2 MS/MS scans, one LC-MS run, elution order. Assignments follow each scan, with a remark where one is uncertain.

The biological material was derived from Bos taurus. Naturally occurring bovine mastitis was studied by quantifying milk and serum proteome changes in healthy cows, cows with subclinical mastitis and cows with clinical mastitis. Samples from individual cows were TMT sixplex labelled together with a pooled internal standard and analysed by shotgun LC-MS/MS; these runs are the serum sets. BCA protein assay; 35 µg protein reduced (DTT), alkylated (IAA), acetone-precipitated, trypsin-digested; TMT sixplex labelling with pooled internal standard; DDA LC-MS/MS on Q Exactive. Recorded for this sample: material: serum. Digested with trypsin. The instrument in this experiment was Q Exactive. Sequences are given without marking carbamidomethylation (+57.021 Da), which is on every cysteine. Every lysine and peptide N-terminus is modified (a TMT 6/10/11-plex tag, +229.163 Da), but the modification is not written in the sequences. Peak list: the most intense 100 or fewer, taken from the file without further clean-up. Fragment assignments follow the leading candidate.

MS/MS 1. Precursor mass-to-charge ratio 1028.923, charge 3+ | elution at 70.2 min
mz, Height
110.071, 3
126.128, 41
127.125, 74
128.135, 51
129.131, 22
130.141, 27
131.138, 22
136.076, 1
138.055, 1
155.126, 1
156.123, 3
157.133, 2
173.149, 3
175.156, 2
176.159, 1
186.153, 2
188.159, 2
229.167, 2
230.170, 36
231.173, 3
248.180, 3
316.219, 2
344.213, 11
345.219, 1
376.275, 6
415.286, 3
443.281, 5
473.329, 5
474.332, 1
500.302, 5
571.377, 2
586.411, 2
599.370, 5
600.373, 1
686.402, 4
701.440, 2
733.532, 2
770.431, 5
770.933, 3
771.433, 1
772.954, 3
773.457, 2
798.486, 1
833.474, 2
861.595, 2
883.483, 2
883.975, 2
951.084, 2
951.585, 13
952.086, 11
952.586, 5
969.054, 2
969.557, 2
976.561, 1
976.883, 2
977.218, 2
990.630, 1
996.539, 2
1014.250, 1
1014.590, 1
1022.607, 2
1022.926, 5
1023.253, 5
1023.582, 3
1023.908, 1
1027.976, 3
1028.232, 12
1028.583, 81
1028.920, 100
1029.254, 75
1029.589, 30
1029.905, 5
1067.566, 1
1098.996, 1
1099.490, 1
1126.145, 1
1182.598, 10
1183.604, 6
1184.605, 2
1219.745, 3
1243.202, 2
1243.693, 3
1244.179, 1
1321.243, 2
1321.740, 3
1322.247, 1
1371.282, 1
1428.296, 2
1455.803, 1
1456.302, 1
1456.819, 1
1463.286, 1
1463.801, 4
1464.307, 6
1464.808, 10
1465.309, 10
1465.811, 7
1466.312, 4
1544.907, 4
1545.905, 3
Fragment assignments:
| m/z | ion |
|---|---|
| 376.275 | y(1) +K |
| 733.532 | y(2) +K |
| 861.595 | y(3) +Q |
| 990.630 | y(4) +E |
| 1219.745 | y(6) +TQ |
| 1544.907 | y(9) +PEV |
| 772.954 | y(9)++ |
| 951.585 | y(10)++ +K |
| 1126.145 | y(13)++ +YAD |
| 1243.202 | y(15)++ +SF |
| 1321.243 | y(17)++ +GV |
| 344.213 | b(1) +N |
| 443.281 | b(2) +V |
| 500.302 | b(3) +G |
| 599.370 | b(4) +V |
| 686.402 | b(5) +S |
| 833.474 | b(6) +F |
| 996.539 | b(7) +Y |
| 1067.566 | b(8) +A |
| 1182.598 | b(9) +D |
| 770.431 | b(10)++ +K |
| 883.483 | b(12)++ +PE |
| 316.219 | a(1) |
| 415.286 | a(2) |
| 571.377 | a(4) |
| 1022.926 | prec-NH3+++ |
| 1028.583 | prec+++ |
| 136.076 | immonium Y |
| 230.170 | whole tag |
| 126.128 | reporter ion |
| 127.125 | reporter ion |
| 128.135 | reporter ion |
| 129.131 | reporter ion |
| 130.141 | reporter ion |
| 131.138 | reporter ion |
| 231.173 | whole tag isotope |
| 345.219 | b(1) isotope |
| 600.373 | b(4) isotope |
| 770.933 | b(10)++ isotope |
| 771.433 | b(10)++ 2nd isotope |
| 773.457 | y(9)++ isotope |
| 952.086 | y(10)++ isotope |
| 952.586 | y(10)++ 2nd isotope |
| 1023.253 | prec-NH3+++ isotope |
| 1023.582 | prec-NH3+++ 2nd isotope |
| 1023.908 | prec-NH3+++ 3rd isotope |
| 1028.920 | prec+++ isotope |
| 1029.254 | prec+++ 2nd isotope |
| 1029.589 | prec+++ 3rd isotope |
| 1183.604 | b(9) isotope |
| 1184.605 | b(9) 2nd isotope |
| 1243.693 | y(15)++ isotope |
| 1321.740 | y(17)++ isotope |
| 1322.247 | y(17)++ 2nd isotope |
| 1545.905 | y(9) isotope |
Candidate: NVGVSFYADKPEVTQEQKK selected as M+1, firm
Neutral mass: 3083.747 Da (M+1 peak)
Order not fixed by the main ion series: P11-E12, T14-Q15

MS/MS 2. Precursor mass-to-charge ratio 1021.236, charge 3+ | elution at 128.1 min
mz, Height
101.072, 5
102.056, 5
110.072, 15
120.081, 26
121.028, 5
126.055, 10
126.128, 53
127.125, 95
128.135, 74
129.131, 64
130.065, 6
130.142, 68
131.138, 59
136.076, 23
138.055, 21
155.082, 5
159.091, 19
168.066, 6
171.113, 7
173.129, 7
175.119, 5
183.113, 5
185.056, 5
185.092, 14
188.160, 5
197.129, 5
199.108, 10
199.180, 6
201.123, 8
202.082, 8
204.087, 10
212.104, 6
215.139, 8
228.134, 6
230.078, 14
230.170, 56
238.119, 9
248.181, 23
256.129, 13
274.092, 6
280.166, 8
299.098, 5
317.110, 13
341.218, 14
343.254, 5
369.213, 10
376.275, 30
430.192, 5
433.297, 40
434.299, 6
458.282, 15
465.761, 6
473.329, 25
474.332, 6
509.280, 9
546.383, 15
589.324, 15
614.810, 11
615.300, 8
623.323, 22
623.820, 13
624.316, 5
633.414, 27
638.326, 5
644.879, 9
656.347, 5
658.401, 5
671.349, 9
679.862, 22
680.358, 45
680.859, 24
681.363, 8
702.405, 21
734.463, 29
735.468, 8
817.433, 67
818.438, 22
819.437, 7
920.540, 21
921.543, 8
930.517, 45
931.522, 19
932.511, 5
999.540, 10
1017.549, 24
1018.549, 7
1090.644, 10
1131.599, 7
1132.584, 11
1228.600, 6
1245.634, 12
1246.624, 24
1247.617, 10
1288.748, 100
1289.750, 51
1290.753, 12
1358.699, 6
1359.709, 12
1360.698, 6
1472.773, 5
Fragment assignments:
| m/z | ion |
|---|---|
| 376.275 | y(1) +K |
| 433.297 | y(2) +G |
| 546.383 | y(3) +L |
| 633.414 | y(4) +S |
| 734.463 | y(5) +T |
| 920.540 | y(6) +W |
| 1090.644 | y(8) +GL |
| 1288.748 | y(10) +PT |
| 644.879 | y(10)++ |
| 343.254 | b(1) +L |
| 458.282 | b(2) +D |
| 589.324 | b(3) +M |
| 702.405 | b(4) +L |
| 817.433 | b(5) +D |
| 930.517 | b(6) +L |
| 1017.549 | b(7) +S |
| 1132.584 | b(8) +N[Deamidated] |
| 1246.624 | b(9) +N |
| 1359.709 | b(10) +L |
| 1472.773 | b(11) +L |
| 999.540 | b(7)-H2O |
| 1228.600 | b(9)-H2O |
| 171.113 | internal GL |
| 173.129 | internal LS-CO |
| 183.113 | internal LS-H2O |
| 197.129 | internal VP |
| 199.108 | internal PT |
| 201.123 | internal LS |
| 202.082 | internal N[Deamidated]N-CO |
| 215.139 | internal LT |
| 228.134 | internal NL |
| 230.078 | internal N[Deamidated]N |
| 238.119 | internal PTG-H2O |
| 256.129 | internal PTG |
| 299.098 | internal SN[Deamidated]N-H2O |
| 317.110 | internal SN[Deamidated]N |
| 341.218 | internal NLL |
| 369.213 | internal PTGL |
| 430.192 | internal LSN[Deamidated]N |
| 159.091 | immonium W |
| 230.170 | whole tag |
| 126.128 | reporter ion |
| 127.125 | reporter ion |
| 128.135 | reporter ion |
| 129.131 | reporter ion |
| 130.142 | reporter ion |
| 131.138 | reporter ion |
| 434.299 | y(2) isotope |
| 735.468 | y(5) isotope |
| 818.438 | b(5) isotope |
| 819.437 | b(5) 2nd isotope |
| 921.543 | y(6) isotope |
| 931.522 | b(6) isotope |
| 1018.549 | b(7) isotope |
| 1247.617 | b(9) isotope |
| 1289.750 | y(10) isotope |
| 1290.753 | y(10) 2nd isotope |
Candidate: LDMLDLSN[Deamidated]NLLTTVPTGLWTSLGK, speculative / LDMLDLSNN[Deamidated]LLTTVPTGLWTSLGK, speculative / LDMLDLSNNLLTTVPTGLWTSLGK selected as M+1, speculative
Neutral mass: 3060.686 Da